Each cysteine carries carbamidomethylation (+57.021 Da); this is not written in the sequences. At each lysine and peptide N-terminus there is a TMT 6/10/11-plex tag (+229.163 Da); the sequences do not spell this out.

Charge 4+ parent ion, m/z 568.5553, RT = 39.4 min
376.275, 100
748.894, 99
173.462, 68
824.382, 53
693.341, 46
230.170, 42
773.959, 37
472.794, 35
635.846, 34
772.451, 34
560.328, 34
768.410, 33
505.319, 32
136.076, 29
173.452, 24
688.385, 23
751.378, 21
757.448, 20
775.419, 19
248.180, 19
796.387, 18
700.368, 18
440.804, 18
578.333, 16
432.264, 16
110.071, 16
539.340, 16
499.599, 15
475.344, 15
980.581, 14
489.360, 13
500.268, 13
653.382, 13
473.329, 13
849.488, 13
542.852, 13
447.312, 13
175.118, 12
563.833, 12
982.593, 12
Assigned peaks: 376.275 -> y1; 748.894 -> y8++; 230.170 -> cleaved tag; 635.846 -> y6++; 560.328 -> b3; 688.385 -> b4; 775.419 -> b5; 700.368 -> y7++; 440.804 -> y3++; 578.333 -> y5++; 432.264 -> b2; 499.599 -> y8+++
Top candidate: TTQQSPEDCDFKK, 99%
Monoisotopic mass: 2270.1821 Da; Matched intensity: 40%; Species: Homo sapiens; Observed mass: 2270.192 Da

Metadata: organism=Homo sapiens. Experimental condition: material: sperm from semen; clinical group: normal. Proteins were subjected to digestion with trypsin. Spectra from Orbitrap Fusion, fragmentation method HCD.